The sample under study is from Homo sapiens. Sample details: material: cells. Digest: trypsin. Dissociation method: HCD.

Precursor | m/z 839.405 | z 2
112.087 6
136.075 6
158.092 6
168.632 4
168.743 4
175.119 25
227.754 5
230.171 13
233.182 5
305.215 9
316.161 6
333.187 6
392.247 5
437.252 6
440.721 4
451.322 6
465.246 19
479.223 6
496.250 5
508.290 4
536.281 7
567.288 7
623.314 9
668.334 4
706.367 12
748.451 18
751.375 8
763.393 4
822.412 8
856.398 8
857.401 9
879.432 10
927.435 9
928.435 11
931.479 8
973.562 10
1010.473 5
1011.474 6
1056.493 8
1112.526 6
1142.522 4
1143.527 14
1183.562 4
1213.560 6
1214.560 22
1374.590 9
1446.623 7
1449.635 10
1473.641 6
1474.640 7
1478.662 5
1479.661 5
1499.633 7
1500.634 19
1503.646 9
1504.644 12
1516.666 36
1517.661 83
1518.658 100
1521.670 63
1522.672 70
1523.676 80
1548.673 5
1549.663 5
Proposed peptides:
  (tmtpro)-C(cam)ASQAGMTAYGTR	high, 99%
PTMs: a TMTpro tag on the N-terminus and carbamidomethylation on C1
Molecular formula: C62[13C]7H113N19[15N]2O23S2
Share of listed intensity explained: 23%
Protein match: Calponin-3 (CNN3, Q15417)
Order not fixed by the main ion series: G11-T12
Annotated peaks:
ion	m/z
y1	175.119
y3	333.187
y4	496.250
y5	567.288
y6	668.334
y8	856.398
y9	927.435
y11	1142.522
y12	1213.560
b1	465.246
b2	536.281
b3	623.314
b4	751.375
b5	822.412
b6	879.432
b7	1010.473
y1-NH3	158.092
y3-NH3	316.161
y4-NH3	479.223
a1	437.252
a2	508.290
Imm-R-NH3	112.087
Imm-Y	136.075
intact tag	305.215
y8 13C	857.401
b7 13C	1011.474